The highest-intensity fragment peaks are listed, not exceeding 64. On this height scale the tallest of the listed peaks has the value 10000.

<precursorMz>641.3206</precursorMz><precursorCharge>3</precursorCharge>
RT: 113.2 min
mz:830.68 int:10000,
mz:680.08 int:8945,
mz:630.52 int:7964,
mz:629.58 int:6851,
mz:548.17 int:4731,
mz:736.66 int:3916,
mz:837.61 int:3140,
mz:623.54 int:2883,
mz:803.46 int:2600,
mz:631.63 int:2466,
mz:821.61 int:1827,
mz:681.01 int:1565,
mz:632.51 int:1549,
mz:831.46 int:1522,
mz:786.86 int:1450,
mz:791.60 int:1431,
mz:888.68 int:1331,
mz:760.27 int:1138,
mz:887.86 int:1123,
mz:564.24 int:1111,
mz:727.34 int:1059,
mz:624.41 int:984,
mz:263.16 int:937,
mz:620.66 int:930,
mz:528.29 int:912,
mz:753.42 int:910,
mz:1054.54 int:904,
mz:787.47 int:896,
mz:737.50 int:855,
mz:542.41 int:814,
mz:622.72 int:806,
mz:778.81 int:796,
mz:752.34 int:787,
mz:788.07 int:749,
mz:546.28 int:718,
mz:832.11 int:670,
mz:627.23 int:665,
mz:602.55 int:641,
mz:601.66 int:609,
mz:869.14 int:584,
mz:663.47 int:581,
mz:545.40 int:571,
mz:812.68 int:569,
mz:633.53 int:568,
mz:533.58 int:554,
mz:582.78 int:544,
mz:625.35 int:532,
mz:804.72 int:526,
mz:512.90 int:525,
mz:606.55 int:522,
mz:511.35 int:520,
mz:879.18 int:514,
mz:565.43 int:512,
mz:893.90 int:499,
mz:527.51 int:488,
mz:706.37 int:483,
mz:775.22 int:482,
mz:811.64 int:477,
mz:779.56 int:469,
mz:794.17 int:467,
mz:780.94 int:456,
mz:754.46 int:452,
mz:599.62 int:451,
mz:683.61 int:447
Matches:
* FDSTLVGLQDALDDEKR (confidence 0.99)
Mods: none | Chemical formula: C82H132N22O31 | Share of listed intensity explained: 42% | Cleavages seen: 7 of 16 | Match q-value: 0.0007
Identified fragments:
y15++ 830.68
y12++ 680.08
y11++ 630.52
y13++ 736.66
y15-H2O++ 821.61
y14++ 786.86
y16++ 887.86
b5+ 564.24
y13-H2O++ 727.34
b2+ 263.16
b5-H2O+ 546.28
b6+ 663.47
y9++ 545.40

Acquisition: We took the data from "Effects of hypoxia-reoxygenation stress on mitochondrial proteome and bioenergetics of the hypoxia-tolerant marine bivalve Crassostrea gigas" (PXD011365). The sample derives from Magallana gigas. Recorded for this sample: material: gill mitochondria; extract: phosphoprotein-enriched mitochondrial proteins. Proteins were proteolysed with trypsin. For these spectra the fragmentation method was CID. Fragments were measured at unit resolution, so match them within 0.5 m/z.